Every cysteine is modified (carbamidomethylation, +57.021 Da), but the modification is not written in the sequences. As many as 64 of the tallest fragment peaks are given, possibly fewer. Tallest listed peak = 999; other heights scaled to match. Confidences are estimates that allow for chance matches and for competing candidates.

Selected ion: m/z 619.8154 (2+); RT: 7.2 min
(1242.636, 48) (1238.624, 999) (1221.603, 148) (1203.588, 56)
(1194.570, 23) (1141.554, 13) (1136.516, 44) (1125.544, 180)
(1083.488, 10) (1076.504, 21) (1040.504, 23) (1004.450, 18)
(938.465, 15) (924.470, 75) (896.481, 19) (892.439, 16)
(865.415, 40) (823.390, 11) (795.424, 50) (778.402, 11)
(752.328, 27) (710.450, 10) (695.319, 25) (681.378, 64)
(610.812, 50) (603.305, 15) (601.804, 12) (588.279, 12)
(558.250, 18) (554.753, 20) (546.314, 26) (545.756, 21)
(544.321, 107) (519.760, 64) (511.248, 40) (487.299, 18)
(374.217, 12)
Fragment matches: 374.217 [y3]; 487.299 [y4]; 511.248 [y9-NH3++]; 519.760 [y9++]; 544.321 [y5]; 554.753 [y10-NH3++]; 558.250 [b5]; 610.812 [p-H2O++]; 681.378 [y6]; 695.319 [b6]; 752.328 [b7]; 778.402 [y7-NH3]; 795.424 [y7]; 865.415 [b8]; 924.470 [y8]; 1125.544 [y10]; 1238.624 [p]
Call: LSNENHGIAQR
Confidence: 99%
Modified residues: none
Formula: C50H83N19O18
Calculated mass: 1237.6163 Da
Error: -0.1 ppm
Share of listed intensity explained: 76%
Bonds covered: 8 of 10
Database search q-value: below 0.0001
Source protein: Inter-alpha-trypsin inhibitor heavy chain H2 (ITIH2, P19823)
Position in protein: 465-475
Protein's organism: Homo sapiens
Measured neutral mass: 1237.616 Da
Residues the ladder does not order: A9-R11

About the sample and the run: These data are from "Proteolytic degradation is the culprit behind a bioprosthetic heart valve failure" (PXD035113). The biological source of the sample is Homo sapiens. The digesting enzyme was trypsin. Acquisition was done on maXis.